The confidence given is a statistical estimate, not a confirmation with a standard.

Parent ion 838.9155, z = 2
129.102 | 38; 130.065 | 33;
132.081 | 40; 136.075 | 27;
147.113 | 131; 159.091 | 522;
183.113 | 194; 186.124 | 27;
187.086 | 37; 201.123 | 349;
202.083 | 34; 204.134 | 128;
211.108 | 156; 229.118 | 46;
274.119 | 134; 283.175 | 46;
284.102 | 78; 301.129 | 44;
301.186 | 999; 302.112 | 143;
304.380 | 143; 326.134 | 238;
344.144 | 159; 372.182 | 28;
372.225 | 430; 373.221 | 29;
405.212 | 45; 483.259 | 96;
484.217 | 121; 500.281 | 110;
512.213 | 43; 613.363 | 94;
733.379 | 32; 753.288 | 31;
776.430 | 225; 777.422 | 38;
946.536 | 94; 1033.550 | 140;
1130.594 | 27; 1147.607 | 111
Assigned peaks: 301.186 = y3 | 159.091 = immonium W | 372.225 = y4 | 201.123 = a2 | 326.134 = b3-H2O | 776.430 = y7 | 344.144 = b3 | 211.108 = b2-H2O | 302.112 = int(DW) | 274.119 = int(DW-CO) | 147.113 = y1 | 204.134 = y2 | 1147.607 = y11 | 500.281 = y5 | 483.259 = y5-NH3 | 613.363 = y6 | 946.536 = y9 | 229.118 = b2 | 283.175 = y3-H2O | 405.212 = int(YLQ) | 301.129 = int(WN) | 512.213 = b4-H2O | 129.102 = y1-H2O | 202.083 = int(NS) | 186.124 = y2-H2O | 1130.594 = y11-NH3 | 136.075 = immonium Y
Sequences that fit:
1) EVDWNSGIYLQAPGK [secure, 99%]
Share of listed intensity explained: 83%
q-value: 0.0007
Observed mass: 1675.816 Da
Order taken from the database: E1-V2, N5-S6, G7-I8

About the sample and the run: Source species: Prorocentrum donghaiense. Sample details: material: cells (field phytoplankton); setting: coastal sea, dinoflagellate bloom area; extract: tryptic peptides, high-pH reversed-phase fraction. For digestion, trypsin was used. Fragment spectra were generated by HCD and measured on Q Exactive HF.